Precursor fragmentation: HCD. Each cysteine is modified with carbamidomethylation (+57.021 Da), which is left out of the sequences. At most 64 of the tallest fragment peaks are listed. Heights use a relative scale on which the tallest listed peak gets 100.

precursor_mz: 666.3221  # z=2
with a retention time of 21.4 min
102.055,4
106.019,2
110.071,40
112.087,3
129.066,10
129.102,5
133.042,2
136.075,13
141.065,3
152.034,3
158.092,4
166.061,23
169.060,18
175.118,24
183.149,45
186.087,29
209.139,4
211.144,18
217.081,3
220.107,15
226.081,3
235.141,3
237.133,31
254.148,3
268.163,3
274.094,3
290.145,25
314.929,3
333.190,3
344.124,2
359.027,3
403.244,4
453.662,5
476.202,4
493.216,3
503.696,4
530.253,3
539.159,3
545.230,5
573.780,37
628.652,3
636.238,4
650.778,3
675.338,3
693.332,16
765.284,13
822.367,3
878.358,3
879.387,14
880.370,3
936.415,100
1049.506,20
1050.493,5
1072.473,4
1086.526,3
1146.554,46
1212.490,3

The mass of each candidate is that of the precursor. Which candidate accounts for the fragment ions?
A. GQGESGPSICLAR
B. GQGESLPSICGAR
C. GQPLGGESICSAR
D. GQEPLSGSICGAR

C = GQPLGGESICSAR.

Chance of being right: 0.99
Peak annotations:
y1: 175.118
y3: 333.190
y4: 493.216
y6: 693.332
y7: 822.367
y8: 879.387
y9: 936.415
y10: 1049.506
y11: 1146.554
y11(2+): 573.780
b2: 186.087
b2-NH3: 169.060
a2: 158.092
internal-PL-CO: 183.149
internal-PL: 211.144
internal-ES: 217.081
internal-PLG: 268.163
E immonium: 102.055
R-NH3 immonium: 112.087
C(cam) immonium: 133.042